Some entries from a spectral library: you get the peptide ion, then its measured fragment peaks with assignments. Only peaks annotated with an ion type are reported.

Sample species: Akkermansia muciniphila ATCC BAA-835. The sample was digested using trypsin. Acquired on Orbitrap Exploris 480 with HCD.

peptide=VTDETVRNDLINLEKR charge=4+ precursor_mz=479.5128
173.128[306] (a2);175.119[146] (y1);189.086[111] (TD-CO internal);201.123[170] (b2);217.082[279] (TD internal);245.076[99] (DE internal);303.213[181] (y2);330.194[109] (y5^2);346.125[64] (TDE internal);386.736[114] (y6^2);
432.258[204] (y3);533.966[59] (y13^3);545.340[255] (y4);572.307[204] (y14^3);605.988[301] (y15^3);635.859[85] (y10^2);642.355[188] (y5-NH3);659.383[999] (y5);685.401[124] (y11^2);727.409[110] (y12-NH3^2);
735.924[321] (y12^2);755.436[70] (y6-NH3);772.467[298] (y6);791.937[101] (y13-NH3^2);792.435[111] (y13-NH3^2 13C);800.445[460] (y13^2);857.957[205] (y14^2)
Probability: 99%